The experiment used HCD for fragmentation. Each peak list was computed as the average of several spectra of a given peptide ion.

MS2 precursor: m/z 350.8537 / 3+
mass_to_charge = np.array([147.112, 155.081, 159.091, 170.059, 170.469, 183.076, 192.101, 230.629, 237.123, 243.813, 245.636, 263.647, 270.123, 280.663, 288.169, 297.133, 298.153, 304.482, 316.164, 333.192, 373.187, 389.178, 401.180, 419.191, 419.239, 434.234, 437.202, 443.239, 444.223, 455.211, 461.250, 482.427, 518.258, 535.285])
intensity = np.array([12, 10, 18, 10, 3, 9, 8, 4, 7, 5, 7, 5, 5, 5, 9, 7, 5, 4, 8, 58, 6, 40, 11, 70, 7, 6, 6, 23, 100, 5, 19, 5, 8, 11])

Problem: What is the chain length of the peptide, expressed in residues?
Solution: 7 amino acid residues.

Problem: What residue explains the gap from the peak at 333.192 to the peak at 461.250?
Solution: The distance between the peaks is 128.058, which fits the residue mass of glutamine (Q), 128.059.

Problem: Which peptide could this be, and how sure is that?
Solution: EAK[Hex]VQWK
How sure: 0.99

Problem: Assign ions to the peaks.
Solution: 147.112 y1+, 159.091 imm W, 183.076 b2-H2O+, 237.123 b3-H2O++, 280.663 y4++, 316.164 y2-NH3+, 333.192 y2+, 443.239 y3-H2O+, 444.223 y3-NH3+, 461.250 y3+

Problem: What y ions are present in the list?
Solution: y1, y2, y3 and y4.